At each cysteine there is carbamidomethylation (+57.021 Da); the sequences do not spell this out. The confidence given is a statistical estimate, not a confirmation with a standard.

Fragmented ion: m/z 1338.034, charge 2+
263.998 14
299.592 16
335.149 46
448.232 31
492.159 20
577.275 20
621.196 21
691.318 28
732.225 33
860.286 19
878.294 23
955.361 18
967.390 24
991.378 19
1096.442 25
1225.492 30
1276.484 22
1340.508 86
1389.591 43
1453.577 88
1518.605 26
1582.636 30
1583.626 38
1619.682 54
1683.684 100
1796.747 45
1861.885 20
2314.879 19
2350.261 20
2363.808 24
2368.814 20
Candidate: SSSDDEEQLTELDEEM[+15.9949]ENEICR with an M+1 precursor
ID confidence: 99%
Mods: oxidation on M16
Formula: C103H164N28O51S2
Calculated monoisotopic mass: 2673.0542 Da
Matched intensity: 80%
From protein: Protein SAAL1 (SAAL1, Q96ER3)
Taxon: Homo sapiens
Stretches of unproven order: S1-D5, E7-Q8, M16-E17, C21-R22
Matched peaks: 335.149 -> y2; 448.232 -> y3; 577.275 -> y4; 691.318 -> y5; 967.390 -> y7; 1096.442 -> y8; 1225.492 -> y9; 1340.508 -> y10; 1453.577 -> y11; 1582.636 -> y12; 1683.684 -> y13; 1796.747 -> y14; 492.159 -> b5; 621.196 -> b6; 878.294 -> b8; 991.378 -> b9; 1389.591 -> y11-CH4SO; 1619.682 -> y13-CH4SO; 732.225 -> b7-H2O; 860.286 -> b8-H2O; 1583.626 -> y12 M+1

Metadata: The analysed material came from Homo sapiens. Data were collected on Q Exactive.